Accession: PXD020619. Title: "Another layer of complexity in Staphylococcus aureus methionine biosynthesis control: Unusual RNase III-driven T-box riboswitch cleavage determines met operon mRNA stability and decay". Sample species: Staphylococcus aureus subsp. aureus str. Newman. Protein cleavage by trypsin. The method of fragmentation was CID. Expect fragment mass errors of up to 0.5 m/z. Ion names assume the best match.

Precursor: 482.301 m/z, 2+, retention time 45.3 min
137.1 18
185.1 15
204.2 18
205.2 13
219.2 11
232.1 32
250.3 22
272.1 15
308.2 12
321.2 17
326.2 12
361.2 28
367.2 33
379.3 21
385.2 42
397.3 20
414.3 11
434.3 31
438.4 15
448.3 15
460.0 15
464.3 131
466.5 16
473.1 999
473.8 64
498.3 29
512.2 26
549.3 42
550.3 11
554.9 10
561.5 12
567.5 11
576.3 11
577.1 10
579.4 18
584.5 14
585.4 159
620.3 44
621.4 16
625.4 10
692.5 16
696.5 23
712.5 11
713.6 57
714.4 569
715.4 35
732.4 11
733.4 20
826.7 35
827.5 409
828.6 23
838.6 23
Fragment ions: 473.1 -> p-H2O++; 714.4 -> y6; 827.5 -> y7; 585.4 -> y5; 385.2 -> y3; 715.4 -> y6 isotope; 367.2 -> y3-H2O; 232.1 -> b2-H2O; 498.3 -> y4; 361.2 -> b3-H2O; 696.5 -> y6-H2O; 828.6 -> y7 isotope; 250.3 -> b2; 379.3 -> b3
Proposed peptide: K(+8)IESLLSR(+10), 99%
Mods: a heavy SILAC label on K1 and a heavy SILAC label on R8
Explained intensity: 74%
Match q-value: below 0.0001
From protein: Transcriptional regulator SarA (sarA, A6QES8)
Neutral mass: 962.587 Da
Order not fixed by the main ion series: L6-R8